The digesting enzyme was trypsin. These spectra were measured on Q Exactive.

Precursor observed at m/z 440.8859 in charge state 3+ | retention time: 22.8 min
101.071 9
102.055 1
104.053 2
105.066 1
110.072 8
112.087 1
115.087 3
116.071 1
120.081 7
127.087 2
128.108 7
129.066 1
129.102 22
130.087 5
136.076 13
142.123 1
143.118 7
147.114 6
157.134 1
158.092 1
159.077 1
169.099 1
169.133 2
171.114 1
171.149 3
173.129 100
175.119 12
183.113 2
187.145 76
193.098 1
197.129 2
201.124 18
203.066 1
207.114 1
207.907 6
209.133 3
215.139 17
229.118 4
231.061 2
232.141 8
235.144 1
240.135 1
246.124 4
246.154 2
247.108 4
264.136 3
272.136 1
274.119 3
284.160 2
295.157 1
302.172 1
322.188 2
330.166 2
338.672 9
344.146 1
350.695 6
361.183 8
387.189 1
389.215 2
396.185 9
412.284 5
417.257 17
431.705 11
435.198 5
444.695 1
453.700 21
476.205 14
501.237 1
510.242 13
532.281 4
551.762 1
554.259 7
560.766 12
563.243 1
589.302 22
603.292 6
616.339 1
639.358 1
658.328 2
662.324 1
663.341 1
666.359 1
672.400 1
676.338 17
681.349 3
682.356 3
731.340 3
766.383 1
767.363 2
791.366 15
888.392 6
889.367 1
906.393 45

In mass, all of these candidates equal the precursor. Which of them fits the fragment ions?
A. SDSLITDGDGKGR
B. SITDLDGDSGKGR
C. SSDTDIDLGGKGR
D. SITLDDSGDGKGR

D = SITLDDSGDGKGR. Match counts for b and y ions: 8 for A, 12 for B, 4 for C and 17 for D.

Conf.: 0.99
Labelled peaks:
175.12,y1
232.14,y2
417.26,y4
209.13,y4++
532.28,y5
589.30,y6
295.16,y6++
676.34,y7
338.67,y7++
791.37,y8
396.19,y8++
906.39,y9
453.70,y9++
510.24,y10++
560.77,y11++
201.12,b2
302.17,b3
158.09,y1-NH3
658.33,y7-H2O
889.37,y9-NH3
444.70,y9-H2O++
501.24,y10-H2O++
551.76,y11-H2O++
183.11,b2-H2O
284.16,b3-H2O
173.13,a2
187.15,internal IT-CO
197.13,internal IT-H2O
203.07,internal DS
215.14,internal IT
229.12,internal LD
231.06,internal DD
330.17,internal TLD
344.15,internal LDD
112.09,R-NH3 immonium